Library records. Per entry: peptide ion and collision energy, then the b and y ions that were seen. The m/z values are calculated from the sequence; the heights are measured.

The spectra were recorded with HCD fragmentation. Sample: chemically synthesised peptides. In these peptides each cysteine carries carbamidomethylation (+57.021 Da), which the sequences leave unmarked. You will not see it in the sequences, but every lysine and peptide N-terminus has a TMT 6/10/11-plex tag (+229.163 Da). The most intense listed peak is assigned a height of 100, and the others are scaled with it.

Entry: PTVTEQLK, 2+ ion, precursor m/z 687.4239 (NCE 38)
Peak: 327.2230 / 3 b(1)
Peak: 376.2757 / 100 y(1)
Peak: 428.2707 / 71 b(2)
Peak: 489.3598 / 46 y(2)
Peak: 527.3391 / 56 b(3)
Peak: 617.4184 / 48 y(3)
Peak: 628.3867 / 34 b(4)
Peak: 746.4610 / 30 y(4)
Peak: 757.4293 / 47 b(5)
Peak: 847.5087 / 62 y(5)
Peak: 885.4879 / 51 b(6)
Peak: 946.5771 / 21 y(6)
Peak: 998.5720 / 20 b(7)
Peak: 1047.6248 / 10 y(7)

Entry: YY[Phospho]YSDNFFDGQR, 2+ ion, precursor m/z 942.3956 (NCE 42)
Peak: 175.1190 / 35 y(1)
Peak: 303.1775 / 3 y(2)
Peak: 360.1990 / 100 y(3)
Peak: 393.2336 / 27 b(1)
Peak: 475.2259 / 6 y(4)
Peak: 622.2944 / 4 y(5)
Peak: 636.2632 / 15 b(2)
Peak: 769.3628 / 2 y(6)
Peak: 799.3265 / 8 b(3)
Peak: 883.4057 / 15 y(7)
Peak: 886.3586 / 2 b(4)
Peak: 1001.3855 / 12 b(5)
Peak: 1085.4647 / 2 y(9)
Peak: 1115.4285 / 9 b(6)
Peak: 1248.5280 / 1 y(10)
Peak: 1524.5922 / 1 b(9)

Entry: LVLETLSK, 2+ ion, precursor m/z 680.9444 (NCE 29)
Peak: 343.2543 / 100 b(1)
Peak: 376.2757 / 25 y(1)
Peak: 442.3227 / 100 b(2)
Peak: 463.3078 / 50 y(2)
Peak: 576.3918 / 25 y(3)
Peak: 677.4395 / 75 y(4)
Peak: 684.4493 / 75 b(4)
Peak: 806.4821 / 75 y(5)
Peak: 919.5662 / 100 y(6)
Peak: 985.6131 / 25 b(7)
Peak: 1018.6346 / 75 y(7)

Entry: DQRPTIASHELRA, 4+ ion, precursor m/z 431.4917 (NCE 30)
Peak: 246.1561 / 1 y(2)
Peak: 313.1745 / 22 y(5) 2+
Peak: 315.1821 / 8 b(3) 2+
Peak: 345.1971 / 91 b(1)
Peak: 356.6905 / 9 y(6) 2+
Peak: 359.2401 / 22 y(3)
Peak: 365.5366 / 2 y(10) 3+
Peak: 392.2090 / 4 y(7) 2+
Peak: 412.5613 / 7 b(9) 3+
Peak: 414.2323 / 16 b(5) 2+
Peak: 448.7511 / 3 y(8) 2+
Peak: 455.5755 / 7 b(10) 3+
Peak: 460.2565 / 100 y(12) 3+
Peak: 470.7743 / 11 b(6) 2+
Peak: 473.2557 / 2 b(2)
Peak: 488.2827 / 43 y(4)
Peak: 499.2749 / 2 y(9) 2+
Peak: 506.2929 / 18 b(7) 2+
Peak: 547.8013 / 6 y(10) 2+
Peak: 549.8089 / 46 b(8) 2+
Peak: 618.3383 / 4 b(9) 2+
Peak: 625.3416 / 8 y(5)
Peak: 712.3737 / 6 y(6)
Peak: 783.4108 / 3 y(7)

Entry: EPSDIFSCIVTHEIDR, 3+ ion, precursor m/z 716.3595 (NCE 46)
Peak: 175.1190 / 36 y(1)
Peak: 290.1459 / 4 y(2)
Peak: 335.1694 / 6 y(5) 2+
Peak: 359.2128 / 43 b(1)
Peak: 385.6932 / 2 y(6) 2+
Peak: 403.2299 / 10 y(3)
Peak: 456.2656 / 2 b(2)
Peak: 532.2725 / 10 y(4)
Peak: 543.2976 / 4 b(3)
Peak: 658.3245 / 100 b(4)
Peak: 669.3315 / 7 y(5)
Peak: 770.3792 / 10 y(6)
Peak: 771.4086 / 26 b(5)
Peak: 869.4476 / 7 y(7)
Peak: 918.4770 / 4 b(6)
Peak: 982.5316 / 2 y(8)
Peak: 1005.5090 / 2 b(7)
Peak: 1142.5623 / 1 y(9)
Peak: 1165.5397 / 1 b(8)
Peak: 1229.5942 / 1 y(10)

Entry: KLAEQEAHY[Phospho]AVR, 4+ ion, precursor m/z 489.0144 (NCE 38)
Peak: 175.1190 / 36 y(1)
Peak: 274.1874 / 6 y(2)
Peak: 294.2177 / 5 b(1) 2+
Peak: 345.2245 / 18 y(3)
Peak: 350.7597 / 7 b(2) 2+
Peak: 363.1602 / 57 y(5) 2+
Peak: 386.2783 / 24 b(3) 2+
Peak: 398.6787 / 27 y(6) 2+
Peak: 450.7996 / 62 b(4) 2+
Peak: 455.9345 / 15 b(8) 3+
Peak: 514.8289 / 62 b(5) 2+
Peak: 536.9445 / 16 b(9) 3+
Peak: 560.6235 / 9 b(10) 3+
Peak: 579.3502 / 100 b(6) 2+
Peak: 588.2542 / 74 y(4)
Peak: 614.8687 / 59 b(7) 2+
Peak: 725.3130 / 31 y(5)
Peak: 796.3502 / 16 y(6)

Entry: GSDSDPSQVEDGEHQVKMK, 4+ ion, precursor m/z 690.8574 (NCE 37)
Peak: 376.2757 / 11 y(1)
Peak: 410.2582 / 4 y(6) 3+
Peak: 432.7907 / 6 y(3) 2+
Peak: 472.2795 / 3 y(8) 3+
Peak: 482.3249 / 6 y(4) 2+
Peak: 489.2506 / 6 b(3)
Peak: 507.3162 / 3 y(2)
Peak: 546.3542 / 12 y(5) 2+
Peak: 553.6360 / 4 y(10) 3+
Peak: 576.2827 / 5 b(4)
Peak: 586.6589 / 4 y(11) 3+
Peak: 614.8837 / 10 y(6) 2+
Peak: 679.4050 / 3 y(7) 2+
Peak: 690.7067 / 21 y(14) 3+
Peak: 691.3096 / 100 b(5)
Peak: 707.9156 / 15 y(8) 2+
Peak: 765.4291 / 17 y(9) 2+
Peak: 829.9504 / 25 y(10) 2+
Peak: 875.3944 / 5 b(7)
Peak: 879.4847 / 16 y(11) 2+
Peak: 943.5139 / 4 y(12) 2+
Peak: 987.0300 / 4 y(13) 2+
Peak: 1003.4530 / 8 b(8)
Peak: 1102.5214 / 3 b(9)

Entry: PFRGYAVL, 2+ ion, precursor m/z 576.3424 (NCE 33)
Peak: 132.1019 / 14 y(1)
Peak: 231.1703 / 17 y(2)
Peak: 344.2106 / 4 b(4) 2+
Peak: 425.7423 / 15 b(5) 2+
Peak: 461.2608 / 43 b(6) 2+
Peak: 474.2914 / 3 b(2)
Peak: 510.7950 / 100 b(7) 2+
Peak: 630.3925 / 4 b(3)
Peak: 921.5144 / 14 b(6)
Peak: 1020.5828 / 4 b(7)

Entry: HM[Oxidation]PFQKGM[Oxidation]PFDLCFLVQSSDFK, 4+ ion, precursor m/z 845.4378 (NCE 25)
Peak: 367.2291 / 3 b(1)
Peak: 376.2757 / 40 y(1)
Peak: 406.7212 / 3 y(5) 2+
Peak: 470.7505 / 19 y(6) 2+
Peak: 483.2579 / 1 b(8) 3+
Peak: 514.2645 / 3 b(2)
Peak: 520.2847 / 8 y(7) 2+
Peak: 523.3442 / 45 y(2)
Peak: 602.9739 / 5 b(11) 3+
Peak: 622.3547 / 3 b(6) 2+
Peak: 638.3711 / 44 y(3)
Peak: 640.6686 / 8 b(12) 3+
Peak: 694.0121 / 30 b(13) 3+
Peak: 724.3832 / 14 b(8) 2+
Peak: 725.4031 / 71 y(4)
Peak: 730.3763 / 1 y(10) 2+
Peak: 743.0350 / 77 b(14) 3+
Peak: 758.3857 / 1 b(4)
Peak: 780.7296 / 100 b(15) 3+
Peak: 812.4351 / 99 y(5)
Peak: 813.7524 / 47 b(16) 3+
Peak: 856.4387 / 32 b(17) 3+
Peak: 885.4493 / 16 b(18) 3+
Peak: 886.4443 / 14 b(5)
Peak: 903.9572 / 10 b(11) 2+
Peak: 914.4600 / 1 b(19) 3+
Peak: 923.4779 / 21 y(19) 3+
Peak: 940.4937 / 71 y(6)
Peak: 952.8023 / 14 b(20) 3+
Peak: 960.4993 / 12 b(12) 2+
Peak: 1039.5621 / 29 y(7)
Peak: 1114.0488 / 35 b(14) 2+
Peak: 1152.6462 / 4 y(8)
Peak: 1170.5908 / 44 b(15) 2+
Peak: 1220.1250 / 36 b(16) 2+
Peak: 1284.1543 / 5 b(17) 2+

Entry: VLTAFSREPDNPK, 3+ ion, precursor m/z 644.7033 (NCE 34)
Peak: 237.1679 / 6 y(2) 2+
Peak: 329.2386 / 52 b(1)
Peak: 376.2757 / 89 y(1)
Peak: 442.3227 / 49 b(2)
Peak: 473.3285 / 100 y(2)
Peak: 502.8082 / 14 b(7) 2+
Peak: 543.3704 / 26 b(3)
Peak: 587.3714 / 57 y(3)
Peak: 614.4075 / 47 b(4)
Peak: 673.3693 / 51 b(10) 2+
Peak: 695.3698 / 5 y(10) 2+
Peak: 702.3984 / 9 y(4)
Peak: 730.3907 / 9 b(11) 2+
Peak: 745.8937 / 11 y(11) 2+
Peak: 761.4759 / 24 b(5)
Peak: 799.4511 / 36 y(5)
Peak: 802.4357 / 22 y(12) 2+
Peak: 848.5079 / 15 b(6)
Peak: 928.4937 / 9 y(6)
Peak: 1133.6516 / 11 b(8)